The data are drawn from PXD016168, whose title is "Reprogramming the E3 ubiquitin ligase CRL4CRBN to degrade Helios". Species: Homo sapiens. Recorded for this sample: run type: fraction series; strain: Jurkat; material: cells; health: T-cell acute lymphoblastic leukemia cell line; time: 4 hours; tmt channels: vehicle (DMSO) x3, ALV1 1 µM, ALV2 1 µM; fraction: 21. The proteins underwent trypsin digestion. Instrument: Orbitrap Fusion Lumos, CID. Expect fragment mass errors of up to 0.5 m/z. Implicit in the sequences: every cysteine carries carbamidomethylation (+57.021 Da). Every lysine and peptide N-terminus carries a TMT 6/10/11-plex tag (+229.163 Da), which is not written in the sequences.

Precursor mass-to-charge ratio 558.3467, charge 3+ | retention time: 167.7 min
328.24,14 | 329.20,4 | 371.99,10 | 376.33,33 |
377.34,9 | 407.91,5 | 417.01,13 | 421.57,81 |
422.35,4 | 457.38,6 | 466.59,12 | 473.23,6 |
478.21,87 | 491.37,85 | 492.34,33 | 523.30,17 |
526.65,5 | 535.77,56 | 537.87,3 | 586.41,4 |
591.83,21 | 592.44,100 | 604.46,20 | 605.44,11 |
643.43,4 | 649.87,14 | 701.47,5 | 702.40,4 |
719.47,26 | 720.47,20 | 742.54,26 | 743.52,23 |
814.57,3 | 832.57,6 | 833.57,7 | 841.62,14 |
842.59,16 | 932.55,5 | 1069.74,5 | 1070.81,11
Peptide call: IAATGVVLDLDK
Estimated probability: 0.99
Runners-up: none
PTMs: only the fixed ones
Elemental formula: C70[13C]8H135N15[15N]2O22
Calculated mass: 1672.0177 Da
Bonds covered: 7 of 11
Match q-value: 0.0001
Measured neutral mass: 1672.018 Da
Residues whose order the peaks leave open: I1-G5
Ion assignments: 376.33 (y1 +K), 491.37 (y2 +D), 604.46 (y3 +L), 719.47 (y4 +D), 832.57 (y5 +L), 417.01 (y5^2), 466.59 (y6^2 +V), 643.43 (b5), 742.54 (b6 +V), 371.99 (b6^2), 841.62 (b7 +V), 421.57 (b7^2), 478.21 (b8^2 +L), 1069.74 (b9 +D), 535.77 (b9^2), 591.83 (b10^2 +L), 649.87 (b11^2 +D), 701.47 (y4-18), 814.57 (y5-18), 377.34 (y1 M+1), 492.34 (y2 M+1)